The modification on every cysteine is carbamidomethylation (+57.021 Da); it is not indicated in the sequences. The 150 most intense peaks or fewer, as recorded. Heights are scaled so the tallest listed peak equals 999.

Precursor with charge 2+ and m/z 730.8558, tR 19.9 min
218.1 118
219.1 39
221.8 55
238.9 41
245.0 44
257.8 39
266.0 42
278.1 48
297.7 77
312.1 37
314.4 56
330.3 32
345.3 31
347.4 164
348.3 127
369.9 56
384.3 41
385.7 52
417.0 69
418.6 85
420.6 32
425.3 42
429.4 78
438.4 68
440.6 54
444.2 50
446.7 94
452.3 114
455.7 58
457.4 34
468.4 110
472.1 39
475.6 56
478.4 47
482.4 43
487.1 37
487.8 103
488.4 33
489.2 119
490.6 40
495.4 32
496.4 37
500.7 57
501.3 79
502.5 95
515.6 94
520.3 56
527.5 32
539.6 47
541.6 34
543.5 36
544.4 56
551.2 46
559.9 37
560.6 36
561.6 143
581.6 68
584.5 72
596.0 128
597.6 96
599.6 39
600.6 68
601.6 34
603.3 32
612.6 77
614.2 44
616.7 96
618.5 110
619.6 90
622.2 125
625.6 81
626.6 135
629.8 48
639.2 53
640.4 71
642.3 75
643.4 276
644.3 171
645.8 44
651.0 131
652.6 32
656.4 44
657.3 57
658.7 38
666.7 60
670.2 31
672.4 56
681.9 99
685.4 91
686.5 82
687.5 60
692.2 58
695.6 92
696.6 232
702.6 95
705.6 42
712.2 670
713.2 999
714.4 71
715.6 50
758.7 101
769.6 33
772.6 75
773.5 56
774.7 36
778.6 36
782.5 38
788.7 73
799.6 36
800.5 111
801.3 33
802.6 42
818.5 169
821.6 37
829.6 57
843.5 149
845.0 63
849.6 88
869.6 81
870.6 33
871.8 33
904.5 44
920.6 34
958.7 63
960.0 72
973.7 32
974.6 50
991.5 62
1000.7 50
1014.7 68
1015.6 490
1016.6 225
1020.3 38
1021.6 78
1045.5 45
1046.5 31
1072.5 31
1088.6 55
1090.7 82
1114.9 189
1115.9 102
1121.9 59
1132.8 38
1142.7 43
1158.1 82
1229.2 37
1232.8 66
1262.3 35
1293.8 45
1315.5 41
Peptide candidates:
* M(ox)AQVGDISPAQAEK (0.99)
Modified residues: oxidation on M1
Formula: C60H101N17O23S
Precursor error: -0.4 ppm
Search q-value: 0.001
Protein match: Transpeptidase (SLIV_20390, A0ABM5R5I1)
Explained peaks: 347.4 y(3) or b(3), 618.5 b(6), 622.2 y(12)(2+), 643.4 y(6), 800.5 b(8)-H2O, 818.5 b(8), 843.5 y(8), 1015.6 y(10), 1016.6 y(10) 13C, 1114.9 y(11) or b(11)

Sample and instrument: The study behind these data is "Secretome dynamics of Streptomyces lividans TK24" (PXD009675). The sample was taken from Streptomyces lividans TK24. The study follows how the secreted proteome of Streptomyces lividans TK24 changes with growth medium and growth phase. Cultures were grown in minimal medium, minimal medium with casamino acids, nutrient broth or phage medium. Culture supernatants were sampled in mid-log, late-log and stationary phase, with biological replicates. Recorded for this sample: strain: TK24; material: culture supernatant (secretome); medium: minimal medium; time: late-log exponential phase; method: in-solution digestion. Digest: trypsin. Peptides were fragmented with CID. Fragment m/z values are accurate only to about 0.5.